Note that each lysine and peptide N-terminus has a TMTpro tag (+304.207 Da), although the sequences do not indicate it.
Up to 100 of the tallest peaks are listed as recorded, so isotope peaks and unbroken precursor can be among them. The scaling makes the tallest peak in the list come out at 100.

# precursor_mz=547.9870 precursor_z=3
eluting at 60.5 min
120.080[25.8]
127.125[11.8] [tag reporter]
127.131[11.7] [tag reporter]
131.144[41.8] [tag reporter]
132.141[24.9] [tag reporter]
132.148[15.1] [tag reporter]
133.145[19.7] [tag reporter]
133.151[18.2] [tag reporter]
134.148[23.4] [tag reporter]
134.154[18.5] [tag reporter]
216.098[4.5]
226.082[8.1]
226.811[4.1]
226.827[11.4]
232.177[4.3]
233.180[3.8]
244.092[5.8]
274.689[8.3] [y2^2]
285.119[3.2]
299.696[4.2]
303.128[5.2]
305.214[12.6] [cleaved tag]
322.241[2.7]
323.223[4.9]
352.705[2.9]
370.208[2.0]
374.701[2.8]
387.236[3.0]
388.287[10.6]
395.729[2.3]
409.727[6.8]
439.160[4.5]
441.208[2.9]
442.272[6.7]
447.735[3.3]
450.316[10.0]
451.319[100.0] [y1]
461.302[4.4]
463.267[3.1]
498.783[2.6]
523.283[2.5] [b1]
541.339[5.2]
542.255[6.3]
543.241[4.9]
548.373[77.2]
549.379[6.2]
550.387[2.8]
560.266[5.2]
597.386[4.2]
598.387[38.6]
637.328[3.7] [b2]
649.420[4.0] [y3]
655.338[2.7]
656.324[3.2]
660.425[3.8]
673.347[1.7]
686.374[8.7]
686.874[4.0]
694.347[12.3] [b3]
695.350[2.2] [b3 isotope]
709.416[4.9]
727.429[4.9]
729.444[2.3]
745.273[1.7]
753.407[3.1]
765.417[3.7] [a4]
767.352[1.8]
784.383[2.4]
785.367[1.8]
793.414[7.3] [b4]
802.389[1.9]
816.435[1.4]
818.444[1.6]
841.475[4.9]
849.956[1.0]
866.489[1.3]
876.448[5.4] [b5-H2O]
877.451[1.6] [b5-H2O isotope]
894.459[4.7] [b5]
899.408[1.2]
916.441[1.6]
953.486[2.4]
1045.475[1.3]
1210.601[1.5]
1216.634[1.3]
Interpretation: W(+31.99)NGVTVTPK
ID confidence: 0.90
Other candidates: nothing close
Modified residues: dioxidation on W1
Monoisotopic mass: 1640.9383 Da
Precursor error: +0.5 ppm
Share of listed intensity explained: 49%
Bonds covered: 8 of 8
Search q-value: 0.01
Order taken from the database: none

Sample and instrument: Proteolysis was carried out with trypsin. Acquisition instrument: Orbitrap Fusion Lumos.